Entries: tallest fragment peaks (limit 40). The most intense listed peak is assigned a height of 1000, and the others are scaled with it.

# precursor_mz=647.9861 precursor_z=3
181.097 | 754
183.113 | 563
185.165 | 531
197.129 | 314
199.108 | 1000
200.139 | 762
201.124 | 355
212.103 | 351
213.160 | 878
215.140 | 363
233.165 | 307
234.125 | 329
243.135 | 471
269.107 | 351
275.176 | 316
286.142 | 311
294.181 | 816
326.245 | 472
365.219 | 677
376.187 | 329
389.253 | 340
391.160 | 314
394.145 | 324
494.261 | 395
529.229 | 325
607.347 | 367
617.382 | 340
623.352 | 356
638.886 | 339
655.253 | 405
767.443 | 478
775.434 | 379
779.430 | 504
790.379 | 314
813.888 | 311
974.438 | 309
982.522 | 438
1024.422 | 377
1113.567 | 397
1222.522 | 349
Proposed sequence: [Delta:H(2)C(2)]-ATYTQTHMDFIIEAFK
ID confidence: 85%
Monoisotopic mass: 1940.9342 Da | Intensity explained: 38% | Cleavages seen: 8 of 15 | Measured neutral mass: 1940.936 Da | Residues whose order the peaks leave open: A1-T2, Y3-H7, D9-F10, F15-K16
Fragment assignments: 294.181 [y2 +FK], 365.219 [y3 +A], 183.113 [y3(2+)], 494.261 [y4 +E], 607.347 [y5 +I], 982.522 [y8 +DFI], 1113.567 [y9 +M], 199.108 [b2 +[Delta:H(2)C(2)]-AT], 1222.522 [b10], 181.097 [b2-H2O], 529.229 [b9-H2O(2+)], 376.187 [int(DFI)], 394.145 [int(MDF)]

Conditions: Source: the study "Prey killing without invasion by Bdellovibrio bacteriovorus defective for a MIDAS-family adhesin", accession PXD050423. Conditions of this sample: organism: Escherichia coli prey with Bdellovibrio bacteriovorus predator; strain: B. bacteriovorus HD100 Δbd0875 on E. coli S17-1; material: empty bdelloplasts enriched by Percoll gradient; genotype: predator deletion of bd0875 (MIDAS adhesin). Digest: trypsin. MS instrument: Q Exactive | fragmentation: HCD.